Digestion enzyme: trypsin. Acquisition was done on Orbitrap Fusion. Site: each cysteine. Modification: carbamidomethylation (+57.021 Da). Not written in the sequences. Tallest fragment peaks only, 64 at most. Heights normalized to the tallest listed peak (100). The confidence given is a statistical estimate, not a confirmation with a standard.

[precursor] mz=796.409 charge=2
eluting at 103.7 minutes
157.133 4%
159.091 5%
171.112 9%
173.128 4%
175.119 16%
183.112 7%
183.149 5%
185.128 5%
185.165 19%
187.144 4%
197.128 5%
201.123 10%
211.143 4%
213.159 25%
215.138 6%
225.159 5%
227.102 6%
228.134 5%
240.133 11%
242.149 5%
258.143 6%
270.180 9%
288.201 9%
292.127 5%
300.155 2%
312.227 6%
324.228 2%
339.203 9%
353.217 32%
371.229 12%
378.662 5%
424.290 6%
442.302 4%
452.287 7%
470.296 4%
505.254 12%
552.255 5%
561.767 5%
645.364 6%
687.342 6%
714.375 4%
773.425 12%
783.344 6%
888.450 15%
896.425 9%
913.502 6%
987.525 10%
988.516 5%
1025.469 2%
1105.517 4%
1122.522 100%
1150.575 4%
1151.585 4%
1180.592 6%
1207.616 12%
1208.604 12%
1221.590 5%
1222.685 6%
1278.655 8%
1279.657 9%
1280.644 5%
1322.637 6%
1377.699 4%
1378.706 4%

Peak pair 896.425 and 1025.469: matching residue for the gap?
Gap of 129.044 observed, consistent with residue mass 129.043 for glutamate (E).

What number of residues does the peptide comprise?
Residue count: 14.

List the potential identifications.
LGVTVPEIYDMQAR
Est. probability: 99%

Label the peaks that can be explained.
b2 = 171.11 | internal-VT-CO = 173.13 | y1 = 175.12 | internal-VT-H2O = 183.11 | internal-VP = 197.13 | internal-VT = 201.12 | internal-PE = 227.10 | internal-GVT-H2O = 240.13 | internal-GVT = 258.14 | b3 = 270.18 | b4-H2O = 353.22 | b4 = 371.23 | a5 = 442.30 | b5-H2O = 452.29 | b5 = 470.30 | y4 = 505.25 | y9++ = 561.77 | y6 = 783.34 | y7 = 896.43 | y8 = 1025.47 | y9 = 1122.52 | y10 = 1221.59 | y11 = 1322.64

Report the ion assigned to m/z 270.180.
The ion at m/z 270.180 is b3, corresponding to the first 3 residues (LGV), charge 1+.

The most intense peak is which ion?
What appears at m/z 1122.522 is y9, namely the last 9 residues (PEIYDMQAR), charge 1+.